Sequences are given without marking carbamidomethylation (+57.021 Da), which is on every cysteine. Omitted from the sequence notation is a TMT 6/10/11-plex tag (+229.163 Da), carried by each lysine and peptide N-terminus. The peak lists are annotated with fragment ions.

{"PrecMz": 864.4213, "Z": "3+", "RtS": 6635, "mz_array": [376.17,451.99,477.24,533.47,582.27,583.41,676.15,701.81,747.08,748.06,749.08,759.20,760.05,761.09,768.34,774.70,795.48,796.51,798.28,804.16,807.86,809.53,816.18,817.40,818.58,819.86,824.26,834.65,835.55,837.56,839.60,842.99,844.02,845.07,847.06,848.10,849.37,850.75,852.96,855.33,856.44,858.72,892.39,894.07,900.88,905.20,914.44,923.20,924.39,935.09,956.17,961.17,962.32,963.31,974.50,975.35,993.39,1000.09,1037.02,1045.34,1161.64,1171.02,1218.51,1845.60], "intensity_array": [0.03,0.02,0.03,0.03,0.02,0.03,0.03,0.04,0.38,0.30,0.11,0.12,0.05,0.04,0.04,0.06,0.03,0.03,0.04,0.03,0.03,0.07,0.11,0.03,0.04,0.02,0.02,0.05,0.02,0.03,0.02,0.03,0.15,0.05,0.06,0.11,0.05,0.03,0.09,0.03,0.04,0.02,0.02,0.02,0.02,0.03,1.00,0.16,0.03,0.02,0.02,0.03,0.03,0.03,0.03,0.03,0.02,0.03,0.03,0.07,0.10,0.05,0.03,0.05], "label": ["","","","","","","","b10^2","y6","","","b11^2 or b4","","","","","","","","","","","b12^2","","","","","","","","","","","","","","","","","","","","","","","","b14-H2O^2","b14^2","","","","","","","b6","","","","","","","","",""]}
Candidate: ETWLSQGENQDLTLPFSYSF
Certainty: tentative
Neutral mass: 2590.242 Da

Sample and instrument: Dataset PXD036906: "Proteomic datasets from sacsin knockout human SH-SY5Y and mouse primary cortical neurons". The sample is from Mus musculus. The peptides result from digestion with trypsin. The data were collected using CID fragmentation. Low-resolution MS/MS; allow 0.5 m/z on fragment masses.